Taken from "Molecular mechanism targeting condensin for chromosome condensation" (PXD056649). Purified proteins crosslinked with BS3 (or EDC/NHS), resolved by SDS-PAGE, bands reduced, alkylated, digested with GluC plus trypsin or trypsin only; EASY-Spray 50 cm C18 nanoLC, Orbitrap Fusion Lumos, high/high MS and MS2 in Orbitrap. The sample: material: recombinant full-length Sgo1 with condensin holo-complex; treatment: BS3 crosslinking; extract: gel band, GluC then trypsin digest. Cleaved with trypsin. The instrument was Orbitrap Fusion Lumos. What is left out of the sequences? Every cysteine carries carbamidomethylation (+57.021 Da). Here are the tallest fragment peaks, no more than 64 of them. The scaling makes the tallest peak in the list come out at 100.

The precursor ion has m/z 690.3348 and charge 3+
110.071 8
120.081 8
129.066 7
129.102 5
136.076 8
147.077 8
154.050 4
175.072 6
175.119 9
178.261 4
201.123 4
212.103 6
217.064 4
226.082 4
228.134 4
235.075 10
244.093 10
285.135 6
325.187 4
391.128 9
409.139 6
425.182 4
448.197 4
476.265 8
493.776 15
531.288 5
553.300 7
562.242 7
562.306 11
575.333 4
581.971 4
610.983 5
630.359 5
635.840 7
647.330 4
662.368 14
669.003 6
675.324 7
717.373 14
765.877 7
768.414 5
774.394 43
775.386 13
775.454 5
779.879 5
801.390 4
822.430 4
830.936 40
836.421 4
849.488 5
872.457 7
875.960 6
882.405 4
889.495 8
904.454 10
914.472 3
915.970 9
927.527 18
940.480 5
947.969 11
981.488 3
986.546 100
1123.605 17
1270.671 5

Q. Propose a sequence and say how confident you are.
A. SSSM(+15.99)INYFHPNLSVGMIR 99%

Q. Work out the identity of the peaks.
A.
  110.071 imm H
  120.081 imm F
  136.076 imm Y
  147.077 a2
  175.072 b2
  175.119 y1
  201.123 internal LS
  212.103 internal PN
  217.064 internal SM(+15.99)-H2O
  228.134 internal IN
  235.075 internal SM(+15.99)
  244.093 b3-H2O
  285.135 internal FH
  325.187 internal PNL
  391.128 b4-H2O
  409.139 b4
  425.182 internal NYF
  448.197 internal YFH
  476.265 y4
  493.776 y9++
  553.300 y10-H2O++
  562.242 internal NYFH
  562.306 y10++
  575.333 y5
  635.840 y11++
  662.368 y6
  669.003 precursor-CH4SO+++
  717.373 y12++
  765.877 y13-NH3++
  774.394 y13++
  775.454 y7
  822.430 y14-NH3++
  830.936 y14++
  872.457 y15-CH4SO++
  882.405 b16-H2O++
  889.495 y8
  904.454 y15++
  915.970 y16-CH4SO++
  947.969 y16++
  986.546 y9
  1123.605 y10
  1270.671 y11

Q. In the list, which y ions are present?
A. y1, y4, y5, y6, y7, y8, y9, y10, y11, y12, y13, y14, y15 and y16.

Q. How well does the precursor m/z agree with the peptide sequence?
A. The calculated value is m/z 690.3363, and the resulting error is -2.1 ppm.

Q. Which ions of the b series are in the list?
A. b2 and b4.